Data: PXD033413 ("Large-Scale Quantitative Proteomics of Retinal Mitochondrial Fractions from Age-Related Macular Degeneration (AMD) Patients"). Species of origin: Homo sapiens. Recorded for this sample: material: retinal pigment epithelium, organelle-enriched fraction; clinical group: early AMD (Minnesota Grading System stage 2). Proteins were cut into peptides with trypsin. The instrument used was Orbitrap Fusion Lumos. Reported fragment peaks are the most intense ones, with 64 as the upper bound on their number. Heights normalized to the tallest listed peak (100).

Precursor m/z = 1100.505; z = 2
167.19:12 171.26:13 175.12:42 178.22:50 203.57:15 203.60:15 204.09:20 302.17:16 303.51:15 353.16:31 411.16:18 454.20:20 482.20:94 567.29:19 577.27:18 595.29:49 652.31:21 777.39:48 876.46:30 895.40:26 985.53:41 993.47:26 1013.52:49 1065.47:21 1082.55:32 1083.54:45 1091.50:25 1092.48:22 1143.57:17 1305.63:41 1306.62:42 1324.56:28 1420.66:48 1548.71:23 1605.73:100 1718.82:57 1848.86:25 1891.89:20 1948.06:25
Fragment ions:
  175.12 y1 +R
  777.39 y6
  876.46 y7 +V
  1013.52 y8 +H
  1305.63 y10 +YE
  1420.66 y11 +D
  1548.71 y12 +Q
  1605.73 y13 +G
  1718.82 y14 +L
  353.16 b4
  482.20 b5 +E
  595.29 b6 +L
  652.31 b7 +G
  895.40 b9 +QD
  1324.56 b12 +YEH
  577.27 b6-H2O
  454.20 a5
  567.29 a6
  1091.50 precursor-H2O^2
  411.16 internal GSHE
Peptide matches:
1) AGSHELGQDYEHVTMLQER (99%)
Calculated mass: 2199.0015 Da | Share of listed intensity explained: 63% | Backbone bonds with an ion: 10 of 18 | Precursor neutral mass: 2198.995 Da